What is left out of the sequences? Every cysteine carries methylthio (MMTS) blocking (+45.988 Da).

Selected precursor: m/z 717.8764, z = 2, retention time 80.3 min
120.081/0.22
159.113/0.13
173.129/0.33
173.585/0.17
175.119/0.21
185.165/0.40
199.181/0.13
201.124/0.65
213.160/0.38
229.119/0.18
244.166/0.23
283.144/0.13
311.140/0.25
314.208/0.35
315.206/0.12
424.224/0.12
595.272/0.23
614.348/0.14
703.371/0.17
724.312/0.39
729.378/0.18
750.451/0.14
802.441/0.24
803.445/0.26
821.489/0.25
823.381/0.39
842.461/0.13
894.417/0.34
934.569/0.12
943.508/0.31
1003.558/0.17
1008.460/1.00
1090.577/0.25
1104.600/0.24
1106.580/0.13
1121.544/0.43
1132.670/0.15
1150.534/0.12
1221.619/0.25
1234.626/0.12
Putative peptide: SLLINAVEASCIR
ID confidence: 99%
PTMs: only the fixed ones; Molecular formula: C60H107N17O19S2; Theoretical neutral mass: 1433.7371 Da; Matched intensity: 45%; Backbone bonds with an ion: 8 of 12; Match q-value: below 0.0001; Observed mass: 1433.738 Da; Order taken from the database: S1-L2, A9-I12
Peak assignments:
a2	173.129
y1	175.119
b2	201.124
internal VE	229.119
b3	314.208
y5	595.272
y6	724.312
y7	823.381
y8	894.417
y9	1008.460
y10	1121.544
y11	1234.626

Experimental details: Taxon: Mus musculus. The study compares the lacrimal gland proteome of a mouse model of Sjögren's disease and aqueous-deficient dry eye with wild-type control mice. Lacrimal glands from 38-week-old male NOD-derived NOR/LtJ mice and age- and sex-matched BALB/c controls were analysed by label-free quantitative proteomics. Conditions of this sample: material: lacrimal gland; strain: NOR/LtJ (NOD-derived); health: Sjögren's disease model (dry eye); time: 38 weeks of age; extract: urea lysate, S-Trap tryptic digest. Digestion enzyme: trypsin. Spectra were acquired by HCD fragmentation; the instrument was Orbitrap Fusion ETD.